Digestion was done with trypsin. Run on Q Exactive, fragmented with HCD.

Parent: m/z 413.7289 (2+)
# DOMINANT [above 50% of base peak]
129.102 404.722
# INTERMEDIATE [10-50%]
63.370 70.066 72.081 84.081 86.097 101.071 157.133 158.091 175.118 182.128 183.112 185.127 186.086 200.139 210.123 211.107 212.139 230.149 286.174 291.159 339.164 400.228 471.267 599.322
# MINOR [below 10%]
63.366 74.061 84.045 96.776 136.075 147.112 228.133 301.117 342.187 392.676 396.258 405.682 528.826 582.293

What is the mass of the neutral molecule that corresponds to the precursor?
825.443 Da, obtained as 2 × (m/z − 1.00728).

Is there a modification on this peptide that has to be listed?
Modifications to report: none.

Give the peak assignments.
immonium P at 70.066, immonium V at 72.081, immonium Q-NH3 at 84.045, a1 at 101.071, y1-NH3 at 158.091, y1 at 175.118, a2 at 200.139, b2-H2O at 210.123, b2-NH3 at 211.107, b2 at 228.133, b3-NH3 at 339.164, y3 at 400.228, precursor-H2O^2+ at 404.722, y4 at 471.267, y5-NH3 at 582.293, y5 at 599.322

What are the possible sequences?
- QVQAPQR [0.98]

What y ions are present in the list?
y1, y3, y4 and y5.